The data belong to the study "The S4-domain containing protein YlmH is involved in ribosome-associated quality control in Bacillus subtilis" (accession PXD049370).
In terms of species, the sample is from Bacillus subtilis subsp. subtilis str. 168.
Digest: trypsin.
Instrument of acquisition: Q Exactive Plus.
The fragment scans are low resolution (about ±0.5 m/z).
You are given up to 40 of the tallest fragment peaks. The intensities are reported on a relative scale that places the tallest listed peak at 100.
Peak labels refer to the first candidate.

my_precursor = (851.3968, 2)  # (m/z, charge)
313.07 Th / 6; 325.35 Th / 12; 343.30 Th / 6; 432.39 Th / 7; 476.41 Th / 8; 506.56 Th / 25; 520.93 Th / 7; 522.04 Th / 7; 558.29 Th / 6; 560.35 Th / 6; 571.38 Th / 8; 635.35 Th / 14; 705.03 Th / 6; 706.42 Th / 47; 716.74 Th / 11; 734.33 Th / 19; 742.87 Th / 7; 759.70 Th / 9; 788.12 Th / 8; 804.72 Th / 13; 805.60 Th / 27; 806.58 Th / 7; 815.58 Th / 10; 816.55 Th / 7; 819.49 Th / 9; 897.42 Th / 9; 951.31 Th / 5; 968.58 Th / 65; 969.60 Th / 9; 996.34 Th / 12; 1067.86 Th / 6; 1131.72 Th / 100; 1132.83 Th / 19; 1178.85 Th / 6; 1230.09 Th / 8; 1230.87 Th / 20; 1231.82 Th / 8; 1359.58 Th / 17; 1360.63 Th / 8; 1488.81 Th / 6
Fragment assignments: y4 = 506.56 | y5 +E = 635.35 | y6 +A = 706.42 | y7 +V = 805.60 | y8 +Y = 968.58 | y9 +Y = 1131.72 | y10 +V = 1230.87 | y11 +E = 1359.58 | y12 +E = 1488.81 | b3 +[Formyl]-GKE = 343.30 | b5 +EV = 571.38 | b6 +Y = 734.33 | b7 +Y = 897.42 | b8 +V = 996.34 | b3-H2O = 325.35 | y7 isotope = 806.58 | y8 isotope = 969.60 | y9 isotope = 1132.83 | y10 isotope = 1231.82 | y11 isotope = 1360.63
Best hit: [Formyl]-GKEEVYYVAETEEK - 85%
Modified residues: formylation on the N-terminus | Elemental formula: C75H112N16O29 | Theoretical neutral mass: 1700.7781 Da | Matched intensity: 74% | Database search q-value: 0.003 | Species: Bacillus subtilis | Neutral mass: 1700.779 Da